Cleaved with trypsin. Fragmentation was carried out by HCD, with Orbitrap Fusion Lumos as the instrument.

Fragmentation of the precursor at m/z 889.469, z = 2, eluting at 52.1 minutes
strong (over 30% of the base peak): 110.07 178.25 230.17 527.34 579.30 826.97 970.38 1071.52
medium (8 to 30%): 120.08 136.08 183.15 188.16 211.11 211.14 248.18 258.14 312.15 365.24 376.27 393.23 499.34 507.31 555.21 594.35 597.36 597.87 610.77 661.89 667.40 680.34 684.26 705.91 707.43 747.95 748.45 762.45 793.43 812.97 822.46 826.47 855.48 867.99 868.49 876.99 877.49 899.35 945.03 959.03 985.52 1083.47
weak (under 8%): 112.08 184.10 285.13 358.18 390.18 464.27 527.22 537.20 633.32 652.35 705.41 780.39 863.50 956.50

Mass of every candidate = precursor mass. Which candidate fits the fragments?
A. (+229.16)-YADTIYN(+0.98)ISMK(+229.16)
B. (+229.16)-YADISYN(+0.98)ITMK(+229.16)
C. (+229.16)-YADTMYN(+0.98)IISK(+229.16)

(A)
Series b and y, matched ions: 13 for A, 5 for B and 5 for C.

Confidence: 0.99
Fragment annotation:
230.17	intact tag
579.30	b(3)
1071.52	b(7)
707.43	y(4)
680.34	b(4)
376.27	y(1)
136.08	immonium Y
594.35	y(3)
793.43	b(5)
393.23	b(1)
822.46	y(5)
985.52	y(6)
365.24	a(1)
507.31	y(2)
956.50	b(6)
464.27	b(2)
652.35	a(4)